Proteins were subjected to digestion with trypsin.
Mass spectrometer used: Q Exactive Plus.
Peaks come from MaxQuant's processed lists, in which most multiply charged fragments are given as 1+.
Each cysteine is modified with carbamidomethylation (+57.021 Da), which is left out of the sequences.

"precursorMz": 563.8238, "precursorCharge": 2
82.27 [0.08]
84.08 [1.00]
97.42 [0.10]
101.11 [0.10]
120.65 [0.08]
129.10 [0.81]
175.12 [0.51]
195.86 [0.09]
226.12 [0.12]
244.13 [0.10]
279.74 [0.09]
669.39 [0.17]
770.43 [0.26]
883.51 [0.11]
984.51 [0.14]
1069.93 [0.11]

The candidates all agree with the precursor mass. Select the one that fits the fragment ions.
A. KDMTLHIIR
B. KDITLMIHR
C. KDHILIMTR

It's B: KDITLMIHR. How many b and y ions match? 3 for A, 5 for B and 3 for C.

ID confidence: 99%
Fragment assignments: immonium K-NH3 = 84.08 | y1 = 175.12 | y6 = 770.43 | y5 = 669.39 | b2-H2O = 226.12 | y7 = 883.51 | b2 = 244.13 | a1 = 101.11